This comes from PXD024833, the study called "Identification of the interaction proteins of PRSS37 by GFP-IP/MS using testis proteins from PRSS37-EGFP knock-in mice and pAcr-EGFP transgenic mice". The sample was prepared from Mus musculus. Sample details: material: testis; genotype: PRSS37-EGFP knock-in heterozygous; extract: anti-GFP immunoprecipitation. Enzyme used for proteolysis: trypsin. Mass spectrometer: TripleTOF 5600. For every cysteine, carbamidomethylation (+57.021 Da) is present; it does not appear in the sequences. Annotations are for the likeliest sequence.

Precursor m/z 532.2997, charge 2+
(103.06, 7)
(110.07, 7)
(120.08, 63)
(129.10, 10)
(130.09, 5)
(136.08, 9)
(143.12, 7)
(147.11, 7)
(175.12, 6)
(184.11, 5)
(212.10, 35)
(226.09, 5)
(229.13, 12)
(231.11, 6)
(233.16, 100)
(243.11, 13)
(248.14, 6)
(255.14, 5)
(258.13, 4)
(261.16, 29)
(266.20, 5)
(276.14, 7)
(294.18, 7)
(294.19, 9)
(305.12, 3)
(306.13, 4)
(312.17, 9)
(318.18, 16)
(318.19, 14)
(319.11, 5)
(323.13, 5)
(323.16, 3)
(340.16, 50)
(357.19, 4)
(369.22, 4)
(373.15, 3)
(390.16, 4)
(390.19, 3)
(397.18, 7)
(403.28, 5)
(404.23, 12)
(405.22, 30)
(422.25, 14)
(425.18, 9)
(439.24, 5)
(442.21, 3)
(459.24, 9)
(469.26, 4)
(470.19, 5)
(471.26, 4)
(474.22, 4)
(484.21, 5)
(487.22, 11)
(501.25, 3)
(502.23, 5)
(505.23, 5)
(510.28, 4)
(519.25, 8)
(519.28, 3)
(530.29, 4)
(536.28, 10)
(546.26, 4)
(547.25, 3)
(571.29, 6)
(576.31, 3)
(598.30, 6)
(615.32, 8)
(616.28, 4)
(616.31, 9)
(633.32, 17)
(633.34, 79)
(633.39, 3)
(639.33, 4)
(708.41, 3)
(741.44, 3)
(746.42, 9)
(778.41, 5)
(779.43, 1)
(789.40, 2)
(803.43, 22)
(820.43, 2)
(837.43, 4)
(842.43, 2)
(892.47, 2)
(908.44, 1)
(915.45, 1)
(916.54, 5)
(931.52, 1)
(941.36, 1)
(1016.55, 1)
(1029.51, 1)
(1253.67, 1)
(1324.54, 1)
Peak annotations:
147.11 → y1 +K
294.18 → y2 +F
422.25 → y3 +Q
536.28 → y4 +N
633.34 → y5 +P
746.42 → y6 +I
803.43 → y7 +G
916.54 → y8 +I
261.16 → b2 +FI
318.18 → b3 +G
129.10 → y1-H2O
130.09 → y1-NH3
405.22 → y3-NH3
519.25 → y4-NH3
616.31 → y5-NH3
233.16 → a2
184.11 → PN-CO internal
212.10 → PN internal
340.16 → PNQ internal
120.08 → imm(F)
Peptide candidates:
1) FIGIPNQFK (0.99)
Precursor error: -1.3 ppm; Explained intensity: 58%; Cleavages seen: 8 of 8; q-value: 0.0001; Neutral mass: 1062.585 Da; Stretches of unproven order: none